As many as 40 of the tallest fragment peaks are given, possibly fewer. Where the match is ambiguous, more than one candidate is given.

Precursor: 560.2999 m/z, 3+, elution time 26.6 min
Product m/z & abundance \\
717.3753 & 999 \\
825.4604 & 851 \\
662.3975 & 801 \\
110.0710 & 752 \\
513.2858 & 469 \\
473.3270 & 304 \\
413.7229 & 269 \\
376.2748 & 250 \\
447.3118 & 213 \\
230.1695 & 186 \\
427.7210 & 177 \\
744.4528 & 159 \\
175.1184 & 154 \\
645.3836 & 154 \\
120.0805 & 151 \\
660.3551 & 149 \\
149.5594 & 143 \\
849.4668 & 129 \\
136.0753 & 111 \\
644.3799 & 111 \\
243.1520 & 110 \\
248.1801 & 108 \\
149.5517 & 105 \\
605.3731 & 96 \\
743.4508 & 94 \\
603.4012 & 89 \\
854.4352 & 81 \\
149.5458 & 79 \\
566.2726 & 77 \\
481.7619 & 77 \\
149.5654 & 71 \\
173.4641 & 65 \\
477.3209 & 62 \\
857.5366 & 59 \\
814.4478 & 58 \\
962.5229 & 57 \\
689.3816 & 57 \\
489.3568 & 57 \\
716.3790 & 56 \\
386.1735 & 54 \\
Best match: (+229.16)-PADFGHYGGLFIR [0.99]
Formula: C77[13C]4H116N19[15N]O19
Error: -3.1 ppm
Explained intensity: 65%
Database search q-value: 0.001
Protein match: Catalase-peroxidase (katG, G0SFS6)
Residues: 75-87
Organism: Chaetomium thermophilum
Matched peaks:
717.3753 → b5
825.4604 → y7
662.3975 → y6
110.0710 → Imm-H
513.2858 → b3
230.1695 → cleaved tag
427.7210 → b6^2+
175.1184 → y1
120.0805 → Imm-F
660.3551 → b4
136.0753 → Imm-Y
605.3731 → y5
854.4352 → b6
566.2726 → b9^2+
481.7619 → y8^2+
962.5229 → y8
689.3816 → a5

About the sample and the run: Species of origin: Thermochaetoides thermophila. Sample conditions: strain: CGMCC 3.17990; material: mycelium; medium: CCM medium; time: 3 days growth; temperature: 30, 50 and 55 °C mixed in one TMT set; fraction: 3. The peptides result from digestion with trypsin. Data were collected with HCD fragmentation on Q Exactive Plus.